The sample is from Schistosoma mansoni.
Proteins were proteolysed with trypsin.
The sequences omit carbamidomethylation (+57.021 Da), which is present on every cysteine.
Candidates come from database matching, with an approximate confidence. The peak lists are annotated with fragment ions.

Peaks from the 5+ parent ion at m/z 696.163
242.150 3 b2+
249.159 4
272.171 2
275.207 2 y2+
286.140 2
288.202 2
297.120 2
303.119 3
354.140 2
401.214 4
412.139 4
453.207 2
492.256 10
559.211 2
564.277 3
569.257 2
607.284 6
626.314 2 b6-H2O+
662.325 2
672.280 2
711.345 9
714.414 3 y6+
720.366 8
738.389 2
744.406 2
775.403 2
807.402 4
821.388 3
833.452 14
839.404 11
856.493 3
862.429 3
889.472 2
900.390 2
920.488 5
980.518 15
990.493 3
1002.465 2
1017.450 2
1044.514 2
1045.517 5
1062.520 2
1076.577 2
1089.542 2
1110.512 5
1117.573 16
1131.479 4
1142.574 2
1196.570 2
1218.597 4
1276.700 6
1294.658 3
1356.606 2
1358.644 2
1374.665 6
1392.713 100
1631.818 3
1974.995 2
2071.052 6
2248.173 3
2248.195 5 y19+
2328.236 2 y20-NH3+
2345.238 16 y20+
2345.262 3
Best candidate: IQVDTSICTNPPNEHRPPVQLQTHPNIDKK
Confidence in the match: tentative, 60%
Also possible: nothing close
Neutral mass: 3475.779 Da